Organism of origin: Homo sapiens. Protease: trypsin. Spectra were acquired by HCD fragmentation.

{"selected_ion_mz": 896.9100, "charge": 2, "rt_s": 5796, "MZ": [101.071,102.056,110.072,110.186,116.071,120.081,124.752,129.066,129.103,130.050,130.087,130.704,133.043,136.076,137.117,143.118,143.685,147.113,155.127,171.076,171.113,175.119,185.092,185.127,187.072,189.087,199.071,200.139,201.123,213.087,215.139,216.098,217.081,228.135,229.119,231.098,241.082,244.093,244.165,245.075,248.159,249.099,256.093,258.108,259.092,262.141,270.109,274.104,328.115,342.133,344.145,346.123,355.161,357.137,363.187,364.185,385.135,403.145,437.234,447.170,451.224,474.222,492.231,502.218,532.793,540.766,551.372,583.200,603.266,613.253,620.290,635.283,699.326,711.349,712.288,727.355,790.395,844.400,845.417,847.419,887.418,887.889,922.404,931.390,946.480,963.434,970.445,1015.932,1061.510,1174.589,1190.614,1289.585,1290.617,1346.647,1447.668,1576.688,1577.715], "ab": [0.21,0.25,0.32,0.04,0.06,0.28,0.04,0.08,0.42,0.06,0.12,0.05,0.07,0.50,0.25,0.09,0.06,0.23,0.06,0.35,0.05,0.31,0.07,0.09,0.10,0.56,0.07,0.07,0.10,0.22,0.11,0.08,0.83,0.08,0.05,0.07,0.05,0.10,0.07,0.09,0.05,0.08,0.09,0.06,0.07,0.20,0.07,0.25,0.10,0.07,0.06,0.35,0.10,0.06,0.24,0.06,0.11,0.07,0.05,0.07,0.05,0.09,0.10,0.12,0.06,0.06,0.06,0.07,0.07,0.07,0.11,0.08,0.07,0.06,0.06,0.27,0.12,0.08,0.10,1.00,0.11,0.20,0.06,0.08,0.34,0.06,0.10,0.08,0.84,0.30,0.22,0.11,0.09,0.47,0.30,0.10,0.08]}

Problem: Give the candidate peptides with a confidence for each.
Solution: SQ(+0.98)ETGDLDVGGLQETDK
Confidence: very high

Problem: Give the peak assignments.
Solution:
- 101.071: Imm-Q
- 102.056: Imm-E
- 129.103: y1-H2O+
- 130.087: y1-NH3+
- 143.118: int GL-CO
- 147.113: y1+
- 171.113: int GL
- 189.087: a2+
- 199.071: b2-H2O+
- 201.123: int DL-CO
- 213.087: int ET-H2O
- 217.081: b2+
- 228.135: int GGL
- 229.119: int DL
- 231.098: int ET
- 241.082: int Q(+0.98)E-H2O
- 256.093: int TGD-H2O
- 258.108: int QE
- 259.092: int Q(+0.98)E
- 262.141: y2+
- 274.104: int TGD
- 328.115: b3-H2O+
- 344.145: int DLD
- 346.123: b3+
- 363.187: y3+
- 403.145: int ETGD
- 447.170: b4+
- 474.222: y4-H2O+
- 492.231: y4+
- 603.266: y5-NH3+
- 620.290: y5+
- 790.395: y7+
- 844.400: y16-H2O++
- 847.419: y8+
- 887.889: precursor-H2O++
- 946.480: y9+
- 1061.510: y10+
- 1174.589: y11+
- 1346.647: y13+
- 1447.668: y14+